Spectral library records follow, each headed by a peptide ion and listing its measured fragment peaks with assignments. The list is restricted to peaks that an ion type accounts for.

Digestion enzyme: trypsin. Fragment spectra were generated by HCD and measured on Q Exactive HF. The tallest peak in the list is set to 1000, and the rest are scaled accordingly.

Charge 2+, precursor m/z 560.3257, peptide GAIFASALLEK
101.072: 66 = a2
120.081: 355 = Imm-F
129.066: 66 = b2
147.113: 63 = y1
191.117: 52 = int(FA-CO)
219.111: 42 = int(FA)
233.165: 249 = int(IF-CO)
242.150: 465 = b3
258.145: 68 = y2-H2O
261.159: 114 = int(IF)
272.161: 65 = int(SAL)
276.157: 60 = y2
343.197: 63 = int(ASAL)
389.237: 160 = y3
502.322: 130 = y4
573.360: 111 = y5
660.392: 465 = y6
731.430: 841 = y7
878.498: 1000 = y8
991.587: 55 = y9
Probability: 99%

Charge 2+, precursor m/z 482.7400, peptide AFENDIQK
120.081: 891 = Imm-F
129.102: 44 = y1-H2O
130.086: 40 = y1-NH3
147.113: 40 = y1
191.118: 1000 = a2
219.113: 268 = b2
249.123: 100 = int(FE-CO)
257.161: 50 = y2-H2O
258.144: 94 = y2-NH3
275.171: 166 = y2
277.119: 43 = int(FE)
341.108: 28 = int(END-H2O)
359.115: 31 = int(END)
388.254: 110 = y3
447.222: 33 = y7 2+
503.278: 31 = y4
577.219: 29 = b5
617.323: 313 = y5
728.358: 127 = y6-H2O
729.347: 27 = y6-NH3
746.368: 742 = y6
893.429: 101 = y7
Probability: 99%